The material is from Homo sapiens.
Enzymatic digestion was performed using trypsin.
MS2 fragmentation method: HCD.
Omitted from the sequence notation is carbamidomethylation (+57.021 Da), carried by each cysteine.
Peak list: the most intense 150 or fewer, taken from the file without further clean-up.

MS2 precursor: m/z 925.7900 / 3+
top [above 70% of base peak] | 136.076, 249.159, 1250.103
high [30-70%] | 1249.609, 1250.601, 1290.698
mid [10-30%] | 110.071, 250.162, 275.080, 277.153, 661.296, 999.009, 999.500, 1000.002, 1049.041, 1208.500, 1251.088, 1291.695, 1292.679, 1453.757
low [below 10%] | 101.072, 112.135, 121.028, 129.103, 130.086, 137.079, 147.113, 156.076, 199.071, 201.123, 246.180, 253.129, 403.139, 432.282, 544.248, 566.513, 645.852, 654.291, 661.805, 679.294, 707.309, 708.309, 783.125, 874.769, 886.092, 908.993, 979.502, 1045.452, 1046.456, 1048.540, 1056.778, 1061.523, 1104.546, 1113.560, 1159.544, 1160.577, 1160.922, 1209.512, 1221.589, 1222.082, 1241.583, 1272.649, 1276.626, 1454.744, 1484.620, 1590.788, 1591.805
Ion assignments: 147.113 is y1 +K; 246.180 is y2 +V; 432.282 is y4 +SV; 979.502 is y9; 1290.698 is y12 +PTI; 645.852 is y12²⁺; 1453.757 is y13 +Y; 1590.788 is y14 +H; 999.009 is y18²⁺; 1048.540 is y19²⁺ +V; 1249.609 is y23²⁺; 277.153 is b2 +YI; 679.294 is b6; 661.296 is b12²⁺; 129.103 is y1-H2O; 130.086 is y1-NH3; 249.159 is a2; 201.123 is int(IS); 275.080 is int(GGC); 403.139 is int(GGCQ); 101.072 is imm Q; 110.071 is imm H; 136.076 is imm Y; 137.079 is imm Y 13C; 250.162 is a2 13C; 1049.041 is y19²⁺ 13C; 1250.103 is y23²⁺ 13C; 1250.601 is y23²⁺ 13C2; 1291.695 is y12 13C; 1591.805 is y14 13C
Candidate sequences:
1) YIGGCQVGSYVHYPTISTDMLSVVK selected as M+1, probability 0.90
Mods: only the fixed ones
Calculated monoisotopic mass: 2773.3455 Da
Share of listed intensity explained: 75%
Bonds covered: 10 of 24
Protein: GDP-Man:Man(3)GlcNAc(2)-PP-Dol alpha-1,2-mannosyltransferase (ALG11, Q2TAA5)
Organism: Homo sapiens
Precursor neutral mass: 2774.348 Da (M+1 peak)